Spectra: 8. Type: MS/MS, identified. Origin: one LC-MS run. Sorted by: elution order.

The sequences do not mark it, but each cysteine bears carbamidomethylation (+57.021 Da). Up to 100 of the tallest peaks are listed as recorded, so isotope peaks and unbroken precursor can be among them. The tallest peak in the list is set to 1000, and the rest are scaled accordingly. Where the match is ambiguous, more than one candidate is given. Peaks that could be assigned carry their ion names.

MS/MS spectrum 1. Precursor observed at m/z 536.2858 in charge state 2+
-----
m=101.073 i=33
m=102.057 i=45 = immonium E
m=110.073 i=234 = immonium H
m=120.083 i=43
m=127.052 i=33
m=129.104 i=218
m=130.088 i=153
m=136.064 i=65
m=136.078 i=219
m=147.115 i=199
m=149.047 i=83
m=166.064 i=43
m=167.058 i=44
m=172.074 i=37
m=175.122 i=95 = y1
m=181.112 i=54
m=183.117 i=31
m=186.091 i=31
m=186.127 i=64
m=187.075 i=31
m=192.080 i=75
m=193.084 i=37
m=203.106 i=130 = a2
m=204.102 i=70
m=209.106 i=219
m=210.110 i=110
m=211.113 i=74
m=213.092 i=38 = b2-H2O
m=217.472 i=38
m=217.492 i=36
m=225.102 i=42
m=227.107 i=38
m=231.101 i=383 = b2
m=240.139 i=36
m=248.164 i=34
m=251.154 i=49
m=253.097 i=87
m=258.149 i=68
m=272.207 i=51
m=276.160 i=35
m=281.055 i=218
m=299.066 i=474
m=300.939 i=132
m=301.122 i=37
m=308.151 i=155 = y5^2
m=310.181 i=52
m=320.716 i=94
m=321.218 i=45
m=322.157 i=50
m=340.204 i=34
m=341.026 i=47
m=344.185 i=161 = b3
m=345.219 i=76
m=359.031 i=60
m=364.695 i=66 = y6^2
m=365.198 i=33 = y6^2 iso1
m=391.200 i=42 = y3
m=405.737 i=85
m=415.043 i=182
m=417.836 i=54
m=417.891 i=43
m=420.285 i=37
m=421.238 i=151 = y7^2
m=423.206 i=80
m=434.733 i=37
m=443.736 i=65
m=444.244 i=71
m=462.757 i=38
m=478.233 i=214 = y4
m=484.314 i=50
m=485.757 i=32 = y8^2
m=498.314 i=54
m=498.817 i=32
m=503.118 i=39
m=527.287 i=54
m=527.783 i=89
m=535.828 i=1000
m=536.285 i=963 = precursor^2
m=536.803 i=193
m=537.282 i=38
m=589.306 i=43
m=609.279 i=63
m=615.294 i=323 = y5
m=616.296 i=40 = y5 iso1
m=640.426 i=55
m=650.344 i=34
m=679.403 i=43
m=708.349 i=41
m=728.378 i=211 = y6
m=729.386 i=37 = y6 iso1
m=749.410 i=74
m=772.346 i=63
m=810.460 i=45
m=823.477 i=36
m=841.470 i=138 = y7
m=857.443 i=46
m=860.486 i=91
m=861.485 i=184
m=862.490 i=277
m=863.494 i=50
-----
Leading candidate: TEILHSSER [90%]
Mods: none | Share of listed intensity explained: 33% | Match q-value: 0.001 | Taxon: Carnobacterium maltaromaticum

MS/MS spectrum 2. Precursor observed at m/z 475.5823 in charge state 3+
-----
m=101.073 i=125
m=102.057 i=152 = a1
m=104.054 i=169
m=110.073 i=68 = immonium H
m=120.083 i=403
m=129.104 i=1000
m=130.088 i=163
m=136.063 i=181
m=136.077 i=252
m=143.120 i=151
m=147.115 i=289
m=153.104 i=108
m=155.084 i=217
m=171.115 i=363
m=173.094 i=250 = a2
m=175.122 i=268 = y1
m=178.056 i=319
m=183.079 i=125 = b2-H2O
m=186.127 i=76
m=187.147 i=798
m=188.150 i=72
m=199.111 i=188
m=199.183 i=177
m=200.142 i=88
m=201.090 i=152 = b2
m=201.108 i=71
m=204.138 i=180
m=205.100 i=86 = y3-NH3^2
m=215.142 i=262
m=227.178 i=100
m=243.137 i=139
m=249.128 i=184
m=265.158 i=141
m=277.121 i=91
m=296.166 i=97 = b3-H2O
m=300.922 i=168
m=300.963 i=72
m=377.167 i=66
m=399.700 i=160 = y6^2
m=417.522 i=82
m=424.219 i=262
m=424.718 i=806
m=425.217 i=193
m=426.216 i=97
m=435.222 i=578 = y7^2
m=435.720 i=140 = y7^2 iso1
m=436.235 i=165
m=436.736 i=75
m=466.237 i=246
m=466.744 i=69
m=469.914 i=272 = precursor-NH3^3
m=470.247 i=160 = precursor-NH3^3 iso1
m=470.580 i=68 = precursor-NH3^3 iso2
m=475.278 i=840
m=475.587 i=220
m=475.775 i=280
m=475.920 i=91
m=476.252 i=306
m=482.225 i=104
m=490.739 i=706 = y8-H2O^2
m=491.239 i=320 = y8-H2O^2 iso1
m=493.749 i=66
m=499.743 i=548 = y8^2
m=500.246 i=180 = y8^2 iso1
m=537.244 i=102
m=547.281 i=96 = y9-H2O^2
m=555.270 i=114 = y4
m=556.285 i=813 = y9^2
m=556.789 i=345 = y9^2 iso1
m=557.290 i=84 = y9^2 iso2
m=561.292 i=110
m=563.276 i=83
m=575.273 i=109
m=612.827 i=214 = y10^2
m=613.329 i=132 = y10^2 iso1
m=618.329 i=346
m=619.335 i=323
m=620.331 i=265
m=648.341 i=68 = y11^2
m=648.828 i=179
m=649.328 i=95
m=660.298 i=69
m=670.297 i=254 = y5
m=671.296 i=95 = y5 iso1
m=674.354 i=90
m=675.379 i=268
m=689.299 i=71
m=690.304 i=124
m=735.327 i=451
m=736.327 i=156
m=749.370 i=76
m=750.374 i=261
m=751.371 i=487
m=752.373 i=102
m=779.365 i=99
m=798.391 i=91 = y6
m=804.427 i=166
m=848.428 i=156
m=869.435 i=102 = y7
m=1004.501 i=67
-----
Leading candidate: EALLEAKDENHR [99%]
Mods: none | Share of listed intensity explained: 31% | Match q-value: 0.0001

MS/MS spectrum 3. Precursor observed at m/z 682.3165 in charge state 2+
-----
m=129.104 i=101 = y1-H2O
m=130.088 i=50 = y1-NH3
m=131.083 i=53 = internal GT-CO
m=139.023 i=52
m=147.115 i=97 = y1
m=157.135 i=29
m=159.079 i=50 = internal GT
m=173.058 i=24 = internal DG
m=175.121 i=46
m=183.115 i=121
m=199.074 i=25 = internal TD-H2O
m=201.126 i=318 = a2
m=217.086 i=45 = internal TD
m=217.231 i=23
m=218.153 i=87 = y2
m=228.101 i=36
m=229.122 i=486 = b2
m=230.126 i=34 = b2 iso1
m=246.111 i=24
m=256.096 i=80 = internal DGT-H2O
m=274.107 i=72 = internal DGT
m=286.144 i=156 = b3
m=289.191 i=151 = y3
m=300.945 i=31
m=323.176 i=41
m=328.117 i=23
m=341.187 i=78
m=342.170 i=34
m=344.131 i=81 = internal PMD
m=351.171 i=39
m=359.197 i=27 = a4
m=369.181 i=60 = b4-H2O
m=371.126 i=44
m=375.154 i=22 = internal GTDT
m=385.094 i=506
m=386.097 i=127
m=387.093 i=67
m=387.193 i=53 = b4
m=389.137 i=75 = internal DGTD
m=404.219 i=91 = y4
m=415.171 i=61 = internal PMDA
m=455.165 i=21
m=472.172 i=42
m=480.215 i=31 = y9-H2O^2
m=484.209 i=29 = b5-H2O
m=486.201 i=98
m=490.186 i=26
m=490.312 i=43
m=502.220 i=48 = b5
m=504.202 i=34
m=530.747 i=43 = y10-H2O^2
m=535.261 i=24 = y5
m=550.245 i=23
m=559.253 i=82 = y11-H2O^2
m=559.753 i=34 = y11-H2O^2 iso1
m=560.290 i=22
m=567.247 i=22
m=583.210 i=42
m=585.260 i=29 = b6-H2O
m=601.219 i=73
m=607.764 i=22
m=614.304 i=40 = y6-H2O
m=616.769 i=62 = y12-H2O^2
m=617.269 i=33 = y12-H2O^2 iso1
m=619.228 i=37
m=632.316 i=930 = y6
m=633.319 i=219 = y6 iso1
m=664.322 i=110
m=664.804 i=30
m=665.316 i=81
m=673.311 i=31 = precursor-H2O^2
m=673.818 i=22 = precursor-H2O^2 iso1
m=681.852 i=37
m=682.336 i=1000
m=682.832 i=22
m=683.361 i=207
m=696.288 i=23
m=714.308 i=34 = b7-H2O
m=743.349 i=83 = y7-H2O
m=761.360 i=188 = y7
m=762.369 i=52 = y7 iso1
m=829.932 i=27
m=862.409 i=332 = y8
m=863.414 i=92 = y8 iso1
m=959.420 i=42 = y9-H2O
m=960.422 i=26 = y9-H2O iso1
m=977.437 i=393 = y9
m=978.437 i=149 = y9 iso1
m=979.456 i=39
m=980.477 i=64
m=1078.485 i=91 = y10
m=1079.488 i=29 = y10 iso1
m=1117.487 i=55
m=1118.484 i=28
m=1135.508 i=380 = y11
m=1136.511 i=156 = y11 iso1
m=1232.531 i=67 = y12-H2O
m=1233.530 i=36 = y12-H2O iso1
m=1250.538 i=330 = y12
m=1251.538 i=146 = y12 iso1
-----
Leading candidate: IDGTDTEPMDAAK [99%]
Mods: none | Share of listed intensity explained: 65% | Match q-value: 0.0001 | Taxon: Carnobacterium maltaromaticum

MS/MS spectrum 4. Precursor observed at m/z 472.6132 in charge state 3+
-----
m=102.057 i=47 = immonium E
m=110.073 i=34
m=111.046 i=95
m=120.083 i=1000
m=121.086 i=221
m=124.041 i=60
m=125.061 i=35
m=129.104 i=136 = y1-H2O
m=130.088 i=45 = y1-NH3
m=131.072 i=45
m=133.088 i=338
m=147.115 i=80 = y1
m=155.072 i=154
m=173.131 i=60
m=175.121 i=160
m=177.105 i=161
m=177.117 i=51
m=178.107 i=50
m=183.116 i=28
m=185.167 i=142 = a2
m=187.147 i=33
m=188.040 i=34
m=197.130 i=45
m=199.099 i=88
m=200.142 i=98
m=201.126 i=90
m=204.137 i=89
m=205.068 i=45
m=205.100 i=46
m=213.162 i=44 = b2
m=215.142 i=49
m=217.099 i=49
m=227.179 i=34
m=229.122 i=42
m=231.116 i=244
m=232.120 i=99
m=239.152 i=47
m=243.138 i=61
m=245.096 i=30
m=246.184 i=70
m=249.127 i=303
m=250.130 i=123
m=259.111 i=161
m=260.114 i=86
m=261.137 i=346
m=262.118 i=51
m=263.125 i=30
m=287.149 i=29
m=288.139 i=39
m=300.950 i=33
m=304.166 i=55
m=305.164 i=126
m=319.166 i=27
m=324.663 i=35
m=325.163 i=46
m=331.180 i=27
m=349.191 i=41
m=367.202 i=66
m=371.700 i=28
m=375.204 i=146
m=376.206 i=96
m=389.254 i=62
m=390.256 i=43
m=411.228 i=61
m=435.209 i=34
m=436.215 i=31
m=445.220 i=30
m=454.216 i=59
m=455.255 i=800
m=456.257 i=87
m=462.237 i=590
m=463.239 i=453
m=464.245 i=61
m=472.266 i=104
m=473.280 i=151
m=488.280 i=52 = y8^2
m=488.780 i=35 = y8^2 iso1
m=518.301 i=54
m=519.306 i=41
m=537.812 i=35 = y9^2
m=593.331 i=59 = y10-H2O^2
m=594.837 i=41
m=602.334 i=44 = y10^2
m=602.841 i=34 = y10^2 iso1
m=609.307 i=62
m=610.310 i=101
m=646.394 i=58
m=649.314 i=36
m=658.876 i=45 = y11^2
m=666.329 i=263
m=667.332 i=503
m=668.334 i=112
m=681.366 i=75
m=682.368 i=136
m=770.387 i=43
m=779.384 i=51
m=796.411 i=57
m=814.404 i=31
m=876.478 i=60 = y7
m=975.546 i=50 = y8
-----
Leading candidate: VLEVVTEKELEK [90%]
Mods: none | Share of listed intensity explained: 8% | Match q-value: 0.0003 | Taxon: Carnobacterium maltaromaticum

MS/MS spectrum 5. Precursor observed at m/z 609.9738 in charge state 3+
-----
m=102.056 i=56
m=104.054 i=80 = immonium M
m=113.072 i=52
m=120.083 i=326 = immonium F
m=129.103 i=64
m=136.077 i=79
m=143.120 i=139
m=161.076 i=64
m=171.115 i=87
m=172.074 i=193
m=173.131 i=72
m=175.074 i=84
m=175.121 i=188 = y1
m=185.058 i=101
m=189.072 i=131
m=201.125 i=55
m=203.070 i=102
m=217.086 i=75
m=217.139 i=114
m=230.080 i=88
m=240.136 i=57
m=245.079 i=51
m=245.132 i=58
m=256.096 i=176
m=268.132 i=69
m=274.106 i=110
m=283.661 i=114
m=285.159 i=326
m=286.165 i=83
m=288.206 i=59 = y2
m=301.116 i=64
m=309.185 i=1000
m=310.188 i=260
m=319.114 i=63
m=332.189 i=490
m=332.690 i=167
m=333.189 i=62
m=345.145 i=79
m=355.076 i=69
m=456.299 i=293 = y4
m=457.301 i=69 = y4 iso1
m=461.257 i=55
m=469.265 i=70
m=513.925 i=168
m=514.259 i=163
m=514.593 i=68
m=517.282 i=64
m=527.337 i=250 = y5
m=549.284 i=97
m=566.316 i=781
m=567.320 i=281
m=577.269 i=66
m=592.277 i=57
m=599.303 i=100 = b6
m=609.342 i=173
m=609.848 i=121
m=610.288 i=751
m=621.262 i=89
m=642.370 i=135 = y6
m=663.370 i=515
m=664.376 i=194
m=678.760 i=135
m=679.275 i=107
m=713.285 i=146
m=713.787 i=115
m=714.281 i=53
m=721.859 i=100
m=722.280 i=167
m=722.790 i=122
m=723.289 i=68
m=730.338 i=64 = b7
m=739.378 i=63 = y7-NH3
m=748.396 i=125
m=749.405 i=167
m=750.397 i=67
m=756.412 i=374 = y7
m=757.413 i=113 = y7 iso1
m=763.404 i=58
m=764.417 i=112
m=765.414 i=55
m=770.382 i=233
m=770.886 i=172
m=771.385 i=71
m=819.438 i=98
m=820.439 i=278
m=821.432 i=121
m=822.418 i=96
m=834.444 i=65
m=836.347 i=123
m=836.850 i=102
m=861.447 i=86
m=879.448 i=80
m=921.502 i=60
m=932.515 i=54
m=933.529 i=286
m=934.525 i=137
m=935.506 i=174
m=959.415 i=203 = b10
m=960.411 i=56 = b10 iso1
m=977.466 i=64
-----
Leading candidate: GHTVGFMGDGINDAPALR [90%]
Mods: none | Share of listed intensity explained: 16% | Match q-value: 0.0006
Likely interfering peptide: DSAAEKGHSNDEDSLDTPPFFR, charge 4, m/z 609.53; its peaks: 203.070 (b2) | 274.106 (b3) | 345.145 (b4) | 469.265 (y3) | 566.316 (y4) | 663.370 (y5) | 764.417 (y6) | 879.448 (y7)

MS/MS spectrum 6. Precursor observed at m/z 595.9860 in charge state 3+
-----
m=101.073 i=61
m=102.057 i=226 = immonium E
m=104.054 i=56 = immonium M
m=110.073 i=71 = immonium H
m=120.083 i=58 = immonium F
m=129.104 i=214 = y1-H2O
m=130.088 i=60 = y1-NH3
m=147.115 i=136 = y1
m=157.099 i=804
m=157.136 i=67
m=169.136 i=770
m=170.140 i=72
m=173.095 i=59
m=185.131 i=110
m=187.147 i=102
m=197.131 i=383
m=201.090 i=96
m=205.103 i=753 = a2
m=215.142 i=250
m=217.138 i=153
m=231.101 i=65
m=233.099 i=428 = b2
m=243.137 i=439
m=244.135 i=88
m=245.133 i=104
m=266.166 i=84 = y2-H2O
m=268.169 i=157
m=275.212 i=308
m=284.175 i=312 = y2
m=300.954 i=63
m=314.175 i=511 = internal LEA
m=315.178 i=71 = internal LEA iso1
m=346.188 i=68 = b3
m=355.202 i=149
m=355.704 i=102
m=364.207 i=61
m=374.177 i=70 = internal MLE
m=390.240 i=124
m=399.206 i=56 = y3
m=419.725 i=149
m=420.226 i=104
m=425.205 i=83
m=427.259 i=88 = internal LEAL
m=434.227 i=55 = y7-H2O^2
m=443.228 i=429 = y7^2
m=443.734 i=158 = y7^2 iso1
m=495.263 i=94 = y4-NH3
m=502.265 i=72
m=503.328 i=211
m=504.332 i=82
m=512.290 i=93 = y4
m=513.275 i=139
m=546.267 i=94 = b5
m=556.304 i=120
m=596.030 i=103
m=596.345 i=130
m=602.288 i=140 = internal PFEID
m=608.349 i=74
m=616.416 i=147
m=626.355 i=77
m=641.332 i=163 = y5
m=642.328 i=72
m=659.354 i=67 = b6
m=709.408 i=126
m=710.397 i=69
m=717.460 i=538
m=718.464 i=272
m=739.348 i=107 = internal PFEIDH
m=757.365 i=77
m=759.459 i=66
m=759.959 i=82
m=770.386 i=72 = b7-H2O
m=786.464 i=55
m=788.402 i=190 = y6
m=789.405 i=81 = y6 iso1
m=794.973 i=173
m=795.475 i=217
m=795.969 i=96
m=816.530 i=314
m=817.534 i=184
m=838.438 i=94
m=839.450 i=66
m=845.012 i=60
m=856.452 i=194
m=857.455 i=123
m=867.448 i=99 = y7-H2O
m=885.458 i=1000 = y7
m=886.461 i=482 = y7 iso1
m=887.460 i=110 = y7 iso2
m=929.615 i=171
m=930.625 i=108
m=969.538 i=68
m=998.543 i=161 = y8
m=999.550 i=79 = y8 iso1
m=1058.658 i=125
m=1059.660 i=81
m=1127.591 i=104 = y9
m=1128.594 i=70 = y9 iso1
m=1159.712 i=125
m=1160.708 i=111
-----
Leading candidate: TMLEALEIPFEIDHK [99%]
Mods: none | Share of listed intensity explained: 42% | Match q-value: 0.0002 | Taxon: Carnobacterium maltaromaticum

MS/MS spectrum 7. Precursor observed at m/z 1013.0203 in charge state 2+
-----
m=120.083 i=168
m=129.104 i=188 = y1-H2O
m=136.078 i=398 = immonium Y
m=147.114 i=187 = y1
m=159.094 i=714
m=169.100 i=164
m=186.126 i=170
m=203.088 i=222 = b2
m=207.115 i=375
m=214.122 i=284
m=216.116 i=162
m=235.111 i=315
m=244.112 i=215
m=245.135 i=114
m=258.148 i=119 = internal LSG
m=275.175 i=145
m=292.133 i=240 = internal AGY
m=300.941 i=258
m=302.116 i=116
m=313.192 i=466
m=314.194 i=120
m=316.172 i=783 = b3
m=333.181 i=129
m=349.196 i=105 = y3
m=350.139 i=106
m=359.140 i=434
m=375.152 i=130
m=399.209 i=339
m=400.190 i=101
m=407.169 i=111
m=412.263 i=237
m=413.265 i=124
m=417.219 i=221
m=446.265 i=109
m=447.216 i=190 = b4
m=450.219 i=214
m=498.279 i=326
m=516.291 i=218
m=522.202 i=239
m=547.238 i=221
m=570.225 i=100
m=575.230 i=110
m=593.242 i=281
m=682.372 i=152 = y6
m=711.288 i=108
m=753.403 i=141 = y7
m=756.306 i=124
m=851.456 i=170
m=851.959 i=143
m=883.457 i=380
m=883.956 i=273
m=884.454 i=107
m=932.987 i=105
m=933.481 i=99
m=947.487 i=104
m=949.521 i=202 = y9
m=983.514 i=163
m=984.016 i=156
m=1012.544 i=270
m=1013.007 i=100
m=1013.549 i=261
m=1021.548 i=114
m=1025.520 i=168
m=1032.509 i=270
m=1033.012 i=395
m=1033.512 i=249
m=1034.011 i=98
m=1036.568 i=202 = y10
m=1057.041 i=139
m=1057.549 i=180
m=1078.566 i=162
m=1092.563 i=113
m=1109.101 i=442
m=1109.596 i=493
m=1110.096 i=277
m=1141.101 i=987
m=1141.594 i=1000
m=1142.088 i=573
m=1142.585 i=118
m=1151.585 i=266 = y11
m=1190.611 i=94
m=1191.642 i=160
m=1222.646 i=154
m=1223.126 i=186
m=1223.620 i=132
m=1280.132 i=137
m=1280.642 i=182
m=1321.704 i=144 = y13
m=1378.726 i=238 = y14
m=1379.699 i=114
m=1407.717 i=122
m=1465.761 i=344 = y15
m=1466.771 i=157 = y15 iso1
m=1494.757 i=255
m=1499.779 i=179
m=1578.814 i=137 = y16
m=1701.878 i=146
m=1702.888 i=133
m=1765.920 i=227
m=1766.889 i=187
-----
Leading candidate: AMLMLSGGIDSPVAGYLAMK [90%]
Mods: none | Share of listed intensity explained: 19% | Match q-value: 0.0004 | Taxon: Carnobacterium maltaromaticum

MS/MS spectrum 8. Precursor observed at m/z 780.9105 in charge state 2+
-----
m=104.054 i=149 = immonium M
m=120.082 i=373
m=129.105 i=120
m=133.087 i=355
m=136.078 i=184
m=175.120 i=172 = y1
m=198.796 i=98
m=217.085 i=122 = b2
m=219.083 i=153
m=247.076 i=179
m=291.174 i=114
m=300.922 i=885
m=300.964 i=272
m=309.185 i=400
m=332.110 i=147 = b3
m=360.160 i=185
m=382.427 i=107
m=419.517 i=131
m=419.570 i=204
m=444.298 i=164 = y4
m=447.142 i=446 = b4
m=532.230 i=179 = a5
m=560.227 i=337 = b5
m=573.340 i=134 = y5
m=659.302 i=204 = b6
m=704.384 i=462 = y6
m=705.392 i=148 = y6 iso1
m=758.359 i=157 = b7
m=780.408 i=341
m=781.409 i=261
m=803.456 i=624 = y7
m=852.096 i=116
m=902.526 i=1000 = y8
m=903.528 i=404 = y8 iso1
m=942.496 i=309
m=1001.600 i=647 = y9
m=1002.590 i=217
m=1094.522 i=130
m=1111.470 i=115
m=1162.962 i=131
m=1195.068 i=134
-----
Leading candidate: DTDDLVVVMEAVVR [99%]
Mods: none | Share of listed intensity explained: 50% | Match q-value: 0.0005 | Taxon: Carnobacterium maltaromaticum

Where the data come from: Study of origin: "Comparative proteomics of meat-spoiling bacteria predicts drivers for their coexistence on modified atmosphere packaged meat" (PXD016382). Cleavage enzyme: trypsin. Fragment spectra were generated by HCD and measured on Q Exactive HF-X.